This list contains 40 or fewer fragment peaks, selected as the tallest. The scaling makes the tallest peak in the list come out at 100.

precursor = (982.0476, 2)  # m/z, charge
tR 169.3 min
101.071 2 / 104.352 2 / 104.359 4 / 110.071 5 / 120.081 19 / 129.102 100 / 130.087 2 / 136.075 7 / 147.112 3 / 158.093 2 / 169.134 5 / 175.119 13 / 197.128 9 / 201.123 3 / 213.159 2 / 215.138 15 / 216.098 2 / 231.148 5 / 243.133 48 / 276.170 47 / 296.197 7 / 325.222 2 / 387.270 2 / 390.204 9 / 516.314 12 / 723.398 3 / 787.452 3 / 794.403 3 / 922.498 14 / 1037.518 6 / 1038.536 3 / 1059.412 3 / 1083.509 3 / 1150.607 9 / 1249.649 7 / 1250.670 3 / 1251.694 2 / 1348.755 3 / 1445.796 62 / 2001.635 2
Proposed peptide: IEFKPVVIDKYDEIVR - 99%
Modified residues: none
Chemical formula: C92H147N21O26
Theoretical neutral mass: 1962.0826 Da
Bond coverage: 11 of 15
Protein match: General L-amino acid-binding periplasmic protein AapJ (aapJ_2, A0ABR4RI95)
Measured neutral mass: 1962.081 Da
Stretches of unproven order: I1-E2, Y11-D12, I14-V15
Ions assigned:
101.071 2 <none> / 104.352 2 <none> / 104.359 4 <none> / 110.071 5 <none> / 120.081 19 <immonium F> / 129.102 100 <none> / 130.087 2 <none> / 136.075 7 <immonium Y> / 147.112 3 <none> / 158.093 2 <y1-NH3> / 169.134 5 <int(PV-CO)> / 175.119 13 <y1> / 197.128 9 <int(PV)> / 201.123 3 <none> / 213.159 2 <int(VI)> / 215.138 15 <a2> / 216.098 2 <none> / 231.148 5 <none> / 243.133 48 <b2> / 276.170 47 <int(FK)> / 296.197 7 <int(PVV)> / 325.222 2 <int(KPV)> / 387.270 2 <y3> / 390.204 9 <b3> / 516.314 12 <y4> / 723.398 3 <y12(2+)> / 787.452 3 <y13(2+)> / 794.403 3 <y6> / 922.498 14 <y7> / 1037.518 6 <y8> / 1038.536 3 <none> / 1059.412 3 <none> / 1083.509 3 <none> / 1150.607 9 <y9> / 1249.649 7 <none> / 1250.670 3 <none> / 1251.694 2 <none> / 1348.755 3 <y11> / 1445.796 62 <y12> / 2001.635 2 <none>

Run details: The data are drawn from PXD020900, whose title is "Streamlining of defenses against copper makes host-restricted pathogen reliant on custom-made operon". Species of origin: Bordetella bronchiseptica. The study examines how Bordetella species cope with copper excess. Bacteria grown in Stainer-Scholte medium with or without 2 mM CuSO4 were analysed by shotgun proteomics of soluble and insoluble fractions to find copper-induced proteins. Experimental condition: material: cells; medium: Stainer-Scholte medium. The digest was prepared with trypsin. The experiment used Q Exactive as its mass spectrometer.